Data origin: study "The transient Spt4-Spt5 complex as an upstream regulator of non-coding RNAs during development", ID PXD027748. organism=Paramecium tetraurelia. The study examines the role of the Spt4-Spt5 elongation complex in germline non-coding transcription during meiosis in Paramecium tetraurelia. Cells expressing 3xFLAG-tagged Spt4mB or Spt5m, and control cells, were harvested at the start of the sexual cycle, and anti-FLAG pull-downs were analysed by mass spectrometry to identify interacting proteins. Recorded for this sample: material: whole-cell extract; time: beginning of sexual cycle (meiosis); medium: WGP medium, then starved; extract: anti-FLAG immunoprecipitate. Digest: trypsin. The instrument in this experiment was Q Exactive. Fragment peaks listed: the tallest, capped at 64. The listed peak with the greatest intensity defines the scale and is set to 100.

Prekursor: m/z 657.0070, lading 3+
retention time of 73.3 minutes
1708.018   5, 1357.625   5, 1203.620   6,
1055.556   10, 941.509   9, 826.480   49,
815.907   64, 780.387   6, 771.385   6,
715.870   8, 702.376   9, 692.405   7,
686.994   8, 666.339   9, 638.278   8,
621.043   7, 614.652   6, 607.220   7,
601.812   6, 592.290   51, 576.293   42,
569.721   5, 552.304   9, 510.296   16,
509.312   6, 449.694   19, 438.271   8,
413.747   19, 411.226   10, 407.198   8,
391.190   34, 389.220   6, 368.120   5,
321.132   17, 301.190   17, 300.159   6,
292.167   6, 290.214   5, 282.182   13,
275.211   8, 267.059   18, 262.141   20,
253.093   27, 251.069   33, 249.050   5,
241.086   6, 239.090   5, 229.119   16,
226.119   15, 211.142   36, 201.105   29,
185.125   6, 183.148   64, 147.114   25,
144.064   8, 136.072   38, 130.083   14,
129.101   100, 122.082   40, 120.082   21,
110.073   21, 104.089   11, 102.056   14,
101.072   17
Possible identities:
- GAPLAEVEFNDPYKYKK	0.99
Modifications: none
Formula: C92H137N21O27
Precursor error: -0.1 ppm
Matched intensity: 30%
From protein: Chromosome undetermined scaffold_130, whole genome shotgun sequence (GSPATT00025115001, A0BVS2)
Location: 56-72
Taxon: Paramecium tetraurelia
Neutral mass: 1967.999 Da
Peak annotations: y1+ (147.114); y2+ (275.211); y3+ (438.271); y6+ (826.480); y6++ (413.747); y7+ (941.509); y8+ (1055.556); y9++ (601.812); y10++ (666.339); y11++ (715.870); y12++ (780.387); y13++ (815.907); b3+ (226.119); y12-H2O++ (771.385); a2+ (101.072); int APL (282.182); int PYK (389.220); int PLAE (411.226); int PLAEV (510.296); Imm-E (102.056); Imm-F (120.082)